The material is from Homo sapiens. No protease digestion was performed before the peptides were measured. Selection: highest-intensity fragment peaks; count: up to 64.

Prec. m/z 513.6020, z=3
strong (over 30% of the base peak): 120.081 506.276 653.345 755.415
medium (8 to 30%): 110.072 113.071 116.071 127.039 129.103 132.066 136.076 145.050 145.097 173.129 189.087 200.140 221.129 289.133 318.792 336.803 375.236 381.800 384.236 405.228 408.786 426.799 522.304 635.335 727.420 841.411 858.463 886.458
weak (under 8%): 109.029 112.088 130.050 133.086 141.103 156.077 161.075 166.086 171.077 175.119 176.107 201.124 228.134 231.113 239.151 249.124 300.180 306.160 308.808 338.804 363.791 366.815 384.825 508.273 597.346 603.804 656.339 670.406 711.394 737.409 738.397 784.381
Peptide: NIRVGGTGMFTVRM
Est. probability: 99%
Modified residues: none | Molecular formula: C65H111N21O18S2 | Error: -1.0 ppm | Share of listed intensity explained: 56% | Bond coverage: 9 of 13 | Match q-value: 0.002 | Measured neutral mass: 1537.784 Da
Fragment matches: 306.160: y(2) +RM | 405.228: y(3) +V | 506.276: y(4) +T | 653.345: y(5) +F | 784.381: y(6) +M | 841.411: y(7) +G | 656.339: y(12) 2+ | 228.134: b(2) +NI | 384.236: b(3) +R | 597.346: b(6) +VGG | 755.415: b(8) +TG | 886.458: b(9) +M | 289.133: y(2)-NH3 | 635.335: y(5)-H2O | 737.409: b(8)-H2O | 738.397: b(8)-NH3 | 200.140: a(2) | 727.420: a(8) | 858.463: a(9) | 173.129: int(TV-CO) | 201.124: int(TV) | 221.129: int(FT-CO) | 231.113: int(FT-H2O) | 249.124: int(FT) | 112.088: Imm-R-NH3 | 120.081: Imm-F